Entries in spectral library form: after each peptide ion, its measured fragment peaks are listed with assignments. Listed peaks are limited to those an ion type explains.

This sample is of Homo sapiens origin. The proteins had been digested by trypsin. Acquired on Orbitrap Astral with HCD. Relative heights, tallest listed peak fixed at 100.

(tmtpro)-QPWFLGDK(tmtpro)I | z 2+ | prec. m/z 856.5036
120.080 <17> [immonium F] 305.213 <49> [cleaved tag] 405.278 <35> [a1] 431.209 <19> [internal PWF] 433.271 <100> [b1]
564.405 <60> [y2] 662.410 <8> [y3-NH3] 716.336 <16> [internal PWFLGD] 716.403 <17> [b3] 736.448 <27> [y4]
849.537 <23> [y5] 863.470 <15> [b4] 996.604 <14> [y6] 1279.733 <23> [y8]
Est. probability: 98%

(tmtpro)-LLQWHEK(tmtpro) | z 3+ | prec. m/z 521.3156
110.071 <92> [immonium H] 159.091 <56> [immonium W] 296.150 <12> [internal WH-CO] 305.214 <20> [cleaved tag] 324.146 <9> [internal WH]
359.213 <56> [y3 2+] 390.304 <11> [a1] 418.299 <42> [b1] 443.739 <8> [y4-NH3 2+] 451.318 <35> [y1]
453.190 <5> [internal WHE] 491.793 <18> [b5 2+] 531.382 <46> [b2] 556.318 <9> [b6 2+] 562.347 <6> [y2-H2O]
572.825 <9> [y6 2+] 580.363 <76> [y2] 631.444 <12> [a3] 659.438 <100> [b3] 717.420 <34> [y3]
817.524 <16> [a4] 845.520 <18> [b4] 903.498 <10> [y4]
Est. probability: 99%

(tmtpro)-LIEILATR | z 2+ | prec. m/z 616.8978
112.087 <14> [immonium R-NH3] 158.093 <23> [y1-NH3] 175.119 <100> [y1] 259.141 <21> [y2-NH3] 305.214 <29> [cleaved tag]
330.177 <16> [y3-NH3] 356.219 <17> [internal IEI] 418.298 <44> [b1] 460.287 <17> [y4] 531.384 <21> [b2]
556.345 <10> [y5-NH3] 573.372 <57> [y5] 607.892 <9> [parent-H2O 2+] 660.424 <63> [b3] 702.415 <25> [y6]
745.518 <13> [a4] 773.509 <93> [b4] 815.499 <41> [y7] 886.594 <16> [b5]
Est. probability: 99%